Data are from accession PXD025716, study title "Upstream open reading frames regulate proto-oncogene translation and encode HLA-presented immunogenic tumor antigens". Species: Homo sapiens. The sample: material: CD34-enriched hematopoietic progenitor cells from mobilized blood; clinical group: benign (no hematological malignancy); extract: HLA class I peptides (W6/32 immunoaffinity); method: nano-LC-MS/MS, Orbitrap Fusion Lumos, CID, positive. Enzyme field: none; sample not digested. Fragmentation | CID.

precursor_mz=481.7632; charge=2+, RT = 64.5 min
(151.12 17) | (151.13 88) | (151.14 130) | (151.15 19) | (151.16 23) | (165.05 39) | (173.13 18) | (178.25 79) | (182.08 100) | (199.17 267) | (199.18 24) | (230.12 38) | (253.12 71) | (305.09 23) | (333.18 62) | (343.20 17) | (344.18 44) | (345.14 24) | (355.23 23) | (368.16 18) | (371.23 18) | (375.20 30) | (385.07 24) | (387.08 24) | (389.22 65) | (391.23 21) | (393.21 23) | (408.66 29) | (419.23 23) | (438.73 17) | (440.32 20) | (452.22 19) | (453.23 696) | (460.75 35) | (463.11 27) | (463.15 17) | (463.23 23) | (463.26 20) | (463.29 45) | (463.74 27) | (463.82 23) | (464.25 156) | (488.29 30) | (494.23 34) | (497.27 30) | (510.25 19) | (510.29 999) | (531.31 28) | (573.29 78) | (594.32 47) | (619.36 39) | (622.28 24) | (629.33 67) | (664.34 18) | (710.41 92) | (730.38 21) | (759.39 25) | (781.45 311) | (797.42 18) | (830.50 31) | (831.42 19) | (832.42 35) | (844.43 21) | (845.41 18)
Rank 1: LPEGITVAY - very likely
Mods: none
Mass error: -0.2 ppm
Explained intensity: 51%
Bonds covered: 3 of 8
Source protein: Ubiquitin-like modifier-activating enzyme 5 (UBA5, Q9GZZ9)
Residues: 364-372
Protein's organism: Homo sapiens
Observed mass: 961.512 Da
Residues the ladder does not order: L1-I5, T6-V7
What each peak is:
y1: 182.08
y2: 253.12
internal GITV: 371.23
y4: 453.23
b5: 510.29
b7: 710.41
b8: 781.45